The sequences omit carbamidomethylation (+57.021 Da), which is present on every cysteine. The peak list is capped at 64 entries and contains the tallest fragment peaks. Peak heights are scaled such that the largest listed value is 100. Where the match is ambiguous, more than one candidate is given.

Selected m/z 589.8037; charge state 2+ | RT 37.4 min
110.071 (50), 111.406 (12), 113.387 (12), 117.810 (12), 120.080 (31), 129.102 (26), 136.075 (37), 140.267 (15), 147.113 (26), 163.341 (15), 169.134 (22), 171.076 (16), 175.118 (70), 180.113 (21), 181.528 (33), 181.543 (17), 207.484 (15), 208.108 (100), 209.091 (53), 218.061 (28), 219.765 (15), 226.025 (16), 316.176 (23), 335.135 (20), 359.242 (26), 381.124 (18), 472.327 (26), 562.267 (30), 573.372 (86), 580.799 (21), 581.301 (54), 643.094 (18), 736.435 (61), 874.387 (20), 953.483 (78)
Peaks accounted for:
208.108	b2-H2O+
573.372	y5+
953.483	y8+
175.118	y1+
736.435	y6+
581.301	precursor-NH3++
209.091	b2-NH3+
136.075	imm. Y
218.061	int. GC
472.327	y4+
359.242	y3+
580.799	precursor-H2O++
874.387	b8-NH3+
381.124	int. GCY
Peptide call: QPGCYTLALR, 0.99
PTMs: only the fixed ones
Formula: C51H83N15O15S
Monoisotopic mass: 1177.5914 Da
Precursor error: +1.2 ppm
Share of listed intensity explained: 60%
Bonds covered: 6 of 9
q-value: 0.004
Protein match: Chimaerin (Chn2, Q3V2R3)
Organism: Mus musculus
Stretches of unproven order: Q1-P2, G3-C4, A8-L9

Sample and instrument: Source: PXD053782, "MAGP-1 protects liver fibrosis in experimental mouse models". Species of origin: Mus musculus. Enzyme used for proteolysis: trypsin. Setup: LTQ Orbitrap Elite, HCD.